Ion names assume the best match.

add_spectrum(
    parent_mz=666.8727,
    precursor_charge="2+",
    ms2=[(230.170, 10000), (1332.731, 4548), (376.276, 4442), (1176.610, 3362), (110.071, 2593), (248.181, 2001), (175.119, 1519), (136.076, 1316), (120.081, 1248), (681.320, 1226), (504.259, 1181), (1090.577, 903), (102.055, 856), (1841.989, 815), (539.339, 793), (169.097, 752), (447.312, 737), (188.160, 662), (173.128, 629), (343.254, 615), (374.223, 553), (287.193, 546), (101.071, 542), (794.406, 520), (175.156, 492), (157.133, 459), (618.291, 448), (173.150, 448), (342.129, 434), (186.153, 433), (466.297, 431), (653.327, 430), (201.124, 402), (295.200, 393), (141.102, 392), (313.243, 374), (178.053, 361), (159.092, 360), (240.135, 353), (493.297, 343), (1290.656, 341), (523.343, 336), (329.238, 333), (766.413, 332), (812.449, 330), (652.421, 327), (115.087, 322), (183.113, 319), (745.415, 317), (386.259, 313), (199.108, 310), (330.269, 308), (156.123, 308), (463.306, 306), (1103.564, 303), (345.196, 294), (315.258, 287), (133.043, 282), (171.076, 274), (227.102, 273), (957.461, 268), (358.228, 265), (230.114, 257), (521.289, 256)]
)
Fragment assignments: 376.276 [y1 +K(+229.16)]; 539.339 [y2 +Y]; 652.421 [y3 +I]; 812.449 [y4 +C(+57.02)]; 287.193 [b1 +(+229.16)-G]; 374.223 [b2 +S]; 521.289 [b3 +F]; 681.320 [b4 +C(+57.02)]; 794.406 [b5 +I]; 957.461 [b6 +Y]; 493.297 [a3]; 653.327 [a4]; 766.413 [a5]; 1332.731 [p]; 120.081 [immonium F]; 133.043 [immonium C(cam)]; 136.076 [immonium Y]; 230.170 [whole tag]
Peptide: (+229.16)-GSFC(+57.02)IYK(+229.16)
Confidence: 99%
Modifications: a TMT 6/10/11-plex tag on the N-terminus, carbamidomethylation on C4 and a TMT 6/10/11-plex tag on K7
Formula: C56[13C]8H99N11[15N]2O15S
Monoisotopic mass: 1331.7313 Da
Mass error: -0.4 ppm
Share of listed intensity explained: 49%
Bond coverage: 6 of 6
Protein match: Fer-1-like protein 6 (FER1L6, Q2WGJ9)
Location: 1323-1329
Precursor neutral mass: 1331.731 Da

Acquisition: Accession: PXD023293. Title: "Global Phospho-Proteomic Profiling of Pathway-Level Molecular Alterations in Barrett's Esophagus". This sample is of Homo sapiens origin. Recorded for this sample: material: esophageal biopsy; multiplexed: Barrett's esophagus, paired adjacent normal and non-Barrett's control biopsies. Cleaved with trypsin. For these measurements the instrument was Q Exactive HF-X. The peak lists were processed by MaxQuant, which moves fragments of known charge to their 1+ m/z.